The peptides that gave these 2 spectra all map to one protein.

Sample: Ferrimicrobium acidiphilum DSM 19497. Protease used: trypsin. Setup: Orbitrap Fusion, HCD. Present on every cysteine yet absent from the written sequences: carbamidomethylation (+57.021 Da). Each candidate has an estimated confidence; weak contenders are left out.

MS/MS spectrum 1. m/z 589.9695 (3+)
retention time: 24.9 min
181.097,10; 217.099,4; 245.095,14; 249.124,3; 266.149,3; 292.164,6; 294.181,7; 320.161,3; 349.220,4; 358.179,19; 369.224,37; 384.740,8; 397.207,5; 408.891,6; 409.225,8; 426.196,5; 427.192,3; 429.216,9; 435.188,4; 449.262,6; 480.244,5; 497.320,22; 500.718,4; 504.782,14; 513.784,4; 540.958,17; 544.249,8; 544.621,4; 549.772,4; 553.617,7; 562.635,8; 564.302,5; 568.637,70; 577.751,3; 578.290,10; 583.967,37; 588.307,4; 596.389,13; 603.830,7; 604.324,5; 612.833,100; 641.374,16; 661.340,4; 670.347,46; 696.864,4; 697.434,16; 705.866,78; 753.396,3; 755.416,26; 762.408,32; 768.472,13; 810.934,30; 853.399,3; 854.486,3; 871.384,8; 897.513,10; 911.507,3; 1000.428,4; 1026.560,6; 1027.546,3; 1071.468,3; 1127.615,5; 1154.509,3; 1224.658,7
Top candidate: M[Oxidation]PLADPTEQ[Deamidated]ATVKPPR
Certainty: 99%
Close rivals: nothing close
Marked peaks: 369.224 = y3; 497.320 = y4; 596.389 = y5; 697.434 = y6; 349.220 = y6^2; 768.472 = y7; 384.740 = y7^2; 897.513 = y8; 449.262 = y8^2; 1026.560 = y9; 513.784 = y9^2; 1127.615 = y10; 564.302 = y10^2; 1224.658 = y11; 612.833 = y11^2; 670.347 = y12^2; 705.866 = y13^2; 762.408 = y14^2; 810.934 = y15^2; 540.958 = y15^3; 245.095 = b2; 358.179 = b3; 429.216 = b4; 544.249 = b5; 871.384 = b8; 1000.428 = b9; 1071.468 = b10; 504.782 = y9-18^2; 603.830 = y11-18^2; 604.324 = y11-17^2; 661.340 = y12-18^2; 696.864 = y13-18^2; 753.396 = y14-18^2; 181.097 = b2-64; 294.181 = b3-64; 480.244 = b5-64; 1154.509 = b11-18; 217.099 = a2; 568.637 = precursor-64^3; 583.967 = precursor-18^3; 397.207 = PLAD internal

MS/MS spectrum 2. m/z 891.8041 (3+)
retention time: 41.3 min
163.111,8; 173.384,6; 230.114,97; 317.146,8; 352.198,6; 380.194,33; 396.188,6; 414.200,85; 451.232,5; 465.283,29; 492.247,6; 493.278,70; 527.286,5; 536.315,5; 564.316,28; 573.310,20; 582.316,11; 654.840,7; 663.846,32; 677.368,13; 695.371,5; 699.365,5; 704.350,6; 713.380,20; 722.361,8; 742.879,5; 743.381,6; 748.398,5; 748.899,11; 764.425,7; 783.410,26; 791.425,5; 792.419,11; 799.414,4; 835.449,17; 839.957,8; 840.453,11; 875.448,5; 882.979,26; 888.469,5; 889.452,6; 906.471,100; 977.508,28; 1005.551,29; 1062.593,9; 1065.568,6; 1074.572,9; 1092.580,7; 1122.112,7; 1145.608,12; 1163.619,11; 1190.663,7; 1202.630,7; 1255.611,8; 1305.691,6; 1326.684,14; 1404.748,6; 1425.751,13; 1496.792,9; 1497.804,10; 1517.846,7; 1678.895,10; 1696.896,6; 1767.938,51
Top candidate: LSHQQQLAVSAYVASLAPGGPAIPSPN
Certainty: 99%
Close rivals: nothing close
Marked peaks: 230.114 = y2; 317.146 = y3; 414.200 = y4; 527.286 = y5; 695.371 = y7; 977.508 = y11; 722.361 = b6; 835.449 = b7; 1005.551 = b9; 1092.580 = b10; 1163.619 = b11; 582.316 = b11^2; 1326.684 = b12; 663.846 = b12^2; 1425.751 = b13; 713.380 = b13^2; 1496.792 = b14; 748.899 = b14^2; 792.419 = b15^2; 1696.896 = b16; 1767.938 = b17; 396.188 = y4-18; 677.368 = y7-18; 704.350 = b6-18; 888.469 = b8-18; 889.452 = b8-17; 1074.572 = b10-18; 1145.608 = b11-18; 573.310 = b11-18^2; 654.840 = b12-18^2; 783.410 = b15-18^2; 1678.895 = b16-18; 839.957 = b16-18^2; 840.453 = b16-17^2; 380.194 = PGGPA internal; 493.278 = PGGPAI internal; 1497.804 = b14 isotope

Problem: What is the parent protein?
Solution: Menaquinol-cytochrome c reductase cytochrome c subunit (qcrC, A0A0D8FWD7).

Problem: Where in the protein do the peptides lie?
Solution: MPLADPTEQATVKPPR (122-137), LSHQQQLAVSAYVASLAPGGPAIPSPN (138-164).

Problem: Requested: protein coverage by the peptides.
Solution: Coverage by residue: 43 of 288 (15%).